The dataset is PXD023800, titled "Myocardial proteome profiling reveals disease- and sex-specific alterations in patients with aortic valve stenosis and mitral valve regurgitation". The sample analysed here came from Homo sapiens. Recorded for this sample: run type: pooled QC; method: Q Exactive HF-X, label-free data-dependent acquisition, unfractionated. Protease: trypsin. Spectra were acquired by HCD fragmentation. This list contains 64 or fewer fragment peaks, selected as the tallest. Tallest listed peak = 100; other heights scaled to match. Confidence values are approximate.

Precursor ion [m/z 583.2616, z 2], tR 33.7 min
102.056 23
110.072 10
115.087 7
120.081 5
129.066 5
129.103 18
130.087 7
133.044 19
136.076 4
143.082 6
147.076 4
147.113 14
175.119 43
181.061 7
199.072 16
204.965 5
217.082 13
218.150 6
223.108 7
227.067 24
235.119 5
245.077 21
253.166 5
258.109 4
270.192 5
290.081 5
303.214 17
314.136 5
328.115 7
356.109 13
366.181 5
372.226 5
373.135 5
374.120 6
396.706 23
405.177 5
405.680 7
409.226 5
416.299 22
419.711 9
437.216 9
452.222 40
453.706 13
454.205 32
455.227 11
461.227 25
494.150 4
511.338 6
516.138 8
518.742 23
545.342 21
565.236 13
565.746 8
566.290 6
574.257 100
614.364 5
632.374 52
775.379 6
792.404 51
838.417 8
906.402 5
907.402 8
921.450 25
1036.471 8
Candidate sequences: {"EDEC(+57.02)SELKR": 0.99}
Modifications: carbamidomethylation on C4 | Chemical formula: C45H76N14O20S | Calculated monoisotopic mass: 1164.5081 Da | Intensity explained: 66% | Observed mass: 1164.509 Da | Specificity: one end was not made by the enzyme | Order not fixed by the main ion series: none
Marked peaks: 102.06: a1+, 133.04: C(cam) immonium, 175.12: y1+, 217.08: a2+, 227.07: b2-H2O+, 245.08: b2+, 290.08: internal EC(+57.02), 303.21: y2+, 356.11: b3-H2O+, 374.12: b3+, 396.71: y6++, 416.30: y3+, 452.22: y7-H2O++, 461.23: y7++, 516.14: b4-H2O+, 518.74: y8++, 545.34: y4+, 574.26: precursor-H2O++, 614.36: y5-H2O+, 632.37: y5+, 775.38: y6-NH3+, 792.40: y6+, 921.45: y7+, 1036.47: y8+